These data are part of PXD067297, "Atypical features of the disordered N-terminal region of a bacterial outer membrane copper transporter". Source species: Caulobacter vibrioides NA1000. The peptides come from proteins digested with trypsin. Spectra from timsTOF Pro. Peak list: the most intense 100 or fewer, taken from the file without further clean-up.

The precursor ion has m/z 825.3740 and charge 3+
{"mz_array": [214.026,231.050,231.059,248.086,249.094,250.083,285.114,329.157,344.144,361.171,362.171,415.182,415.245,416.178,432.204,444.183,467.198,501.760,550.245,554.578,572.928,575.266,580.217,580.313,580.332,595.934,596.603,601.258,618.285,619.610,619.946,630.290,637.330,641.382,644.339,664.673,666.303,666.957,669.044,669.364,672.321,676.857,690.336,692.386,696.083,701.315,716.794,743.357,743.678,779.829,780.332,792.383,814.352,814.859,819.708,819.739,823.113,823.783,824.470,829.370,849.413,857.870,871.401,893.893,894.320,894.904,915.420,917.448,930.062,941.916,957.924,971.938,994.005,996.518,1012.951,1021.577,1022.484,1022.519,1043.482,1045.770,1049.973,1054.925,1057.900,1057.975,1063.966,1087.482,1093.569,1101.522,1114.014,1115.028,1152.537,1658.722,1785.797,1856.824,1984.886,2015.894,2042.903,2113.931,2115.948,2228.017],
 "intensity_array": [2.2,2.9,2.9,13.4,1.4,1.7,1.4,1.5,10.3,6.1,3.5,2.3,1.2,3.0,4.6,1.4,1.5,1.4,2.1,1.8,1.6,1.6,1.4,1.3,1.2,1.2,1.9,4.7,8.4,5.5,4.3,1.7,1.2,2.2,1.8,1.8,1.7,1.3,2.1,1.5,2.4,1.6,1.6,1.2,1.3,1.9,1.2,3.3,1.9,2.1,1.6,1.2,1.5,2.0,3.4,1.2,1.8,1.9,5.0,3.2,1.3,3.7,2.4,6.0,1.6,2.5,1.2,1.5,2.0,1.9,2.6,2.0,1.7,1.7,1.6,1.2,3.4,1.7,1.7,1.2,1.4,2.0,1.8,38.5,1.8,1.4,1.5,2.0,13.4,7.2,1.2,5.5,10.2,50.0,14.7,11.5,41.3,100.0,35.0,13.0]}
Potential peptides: {"YEDHDAYGAHTLGQVGAAWALND": "99%"}
Modified residues: none; Monoisotopic mass: 2473.0935 Da; Error: +2.7 ppm; Share of listed intensity explained: 52%; Backbone bonds with an ion: 11 of 22; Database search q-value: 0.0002; Protein match: Vitamin B12 receptor (CCNA_01826, A0A0H3C7I0); Position in protein: 396-418; Observed mass: 2473.100 Da; Peptide ends: one end was not made by the enzyme; Order taken from the database: Y1-Y7, G8-H10, T11-L12, G13-Q14, N22-D23
Ions assigned: 2113.931 -> b20, 1856.824 -> b18, 2042.903 -> b19, 248.086 -> y2, 1114.014 -> b21++, 344.144 -> y3-NH3, 1785.797 -> b17, 618.285 -> y5, 361.171 -> y3, 601.258 -> y5-NH3, 432.204 -> y4, 857.870 -> b16++, 819.708 -> prec-NH3+++, 829.370 -> b15++, 231.059 -> y2-NH3, 415.182 -> y4-NH3, 779.829 -> b14++, 1101.522 -> y11, 780.332 -> b14++ isotope, 894.320 -> b7, 1012.951 -> b19-H2O++, 329.157 -> int(AAW), 580.217 -> b10++